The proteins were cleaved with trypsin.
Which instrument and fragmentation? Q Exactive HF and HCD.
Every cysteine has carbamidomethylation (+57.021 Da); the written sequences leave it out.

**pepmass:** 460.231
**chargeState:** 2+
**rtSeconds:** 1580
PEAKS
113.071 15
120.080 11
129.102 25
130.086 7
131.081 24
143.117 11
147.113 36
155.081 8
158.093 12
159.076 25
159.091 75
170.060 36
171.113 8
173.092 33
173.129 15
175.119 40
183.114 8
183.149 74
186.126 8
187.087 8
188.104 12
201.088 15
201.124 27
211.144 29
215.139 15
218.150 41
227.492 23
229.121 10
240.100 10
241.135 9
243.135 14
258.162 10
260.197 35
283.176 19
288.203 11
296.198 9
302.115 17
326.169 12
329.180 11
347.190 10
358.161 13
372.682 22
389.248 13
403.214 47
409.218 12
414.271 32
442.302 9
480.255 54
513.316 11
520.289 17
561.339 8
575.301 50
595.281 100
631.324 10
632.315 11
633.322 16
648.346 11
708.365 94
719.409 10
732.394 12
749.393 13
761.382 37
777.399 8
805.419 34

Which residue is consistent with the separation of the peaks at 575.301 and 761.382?
For a gap of 186.081, the match is tryptophan (W), with residue mass 186.079.

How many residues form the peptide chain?
Length: 8 residues.

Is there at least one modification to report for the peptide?
No, none to report.

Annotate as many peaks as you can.
147.113 is y1+ +K, 218.150 is y2+ +A, 347.190 is y3+ +E, 575.301 is y5+ +DL, 761.382 is y6+ +W, 159.076 is b2+ +GT, 129.102 is y1-H2O+, 130.086 is y1-NH3+, 201.124 is y2-NH3+, 329.180 is y3-H2O+, 372.682 is y6-NH3++, 131.081 is a2+, 358.161 is int(DLE), 159.091 is Imm-W

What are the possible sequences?
GTWDLEAK (confidence 0.99)

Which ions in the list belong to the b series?
b2.